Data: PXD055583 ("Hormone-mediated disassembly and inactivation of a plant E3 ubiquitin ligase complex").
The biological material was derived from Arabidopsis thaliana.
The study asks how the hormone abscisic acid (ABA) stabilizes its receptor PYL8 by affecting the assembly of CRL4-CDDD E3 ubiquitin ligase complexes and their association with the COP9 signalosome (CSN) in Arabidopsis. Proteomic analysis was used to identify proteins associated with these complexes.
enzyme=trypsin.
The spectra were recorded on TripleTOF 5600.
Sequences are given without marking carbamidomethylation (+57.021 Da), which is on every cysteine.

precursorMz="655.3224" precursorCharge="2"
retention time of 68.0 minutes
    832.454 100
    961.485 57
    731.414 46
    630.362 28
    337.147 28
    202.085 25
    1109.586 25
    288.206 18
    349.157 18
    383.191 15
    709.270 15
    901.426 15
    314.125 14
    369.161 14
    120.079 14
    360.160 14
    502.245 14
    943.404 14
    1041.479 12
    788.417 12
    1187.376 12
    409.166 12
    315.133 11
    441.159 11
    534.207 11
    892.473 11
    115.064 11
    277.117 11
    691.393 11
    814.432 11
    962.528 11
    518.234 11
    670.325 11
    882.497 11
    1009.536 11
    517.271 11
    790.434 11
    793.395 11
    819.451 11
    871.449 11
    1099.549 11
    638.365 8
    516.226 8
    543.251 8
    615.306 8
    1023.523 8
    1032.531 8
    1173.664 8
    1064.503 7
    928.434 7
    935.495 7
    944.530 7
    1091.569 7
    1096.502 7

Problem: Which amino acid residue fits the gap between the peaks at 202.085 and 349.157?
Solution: The step is 147.072; phenylalanine (F) has residue mass 147.068 and matches it.

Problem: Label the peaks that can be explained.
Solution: {"120.079": "Imm-F", "202.085": "b2", "288.206": "y2", "349.157": "b3", "517.271": "y4", "630.362": "y5", "731.414": "y6", "793.395": "b7", "814.432": "y7-H2O", "832.454": "y7", "961.485": "y8"}

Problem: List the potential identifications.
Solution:
1. SNFETTLNDLR	very high, 99%

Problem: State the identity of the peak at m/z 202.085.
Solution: For m/z 202.085, the assignment is b2: the first 2 residues (SN), charge 1+.

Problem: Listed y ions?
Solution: y2, y4, y5, y6, y7 and y8.

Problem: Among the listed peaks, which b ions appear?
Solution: b2, b3 and b7.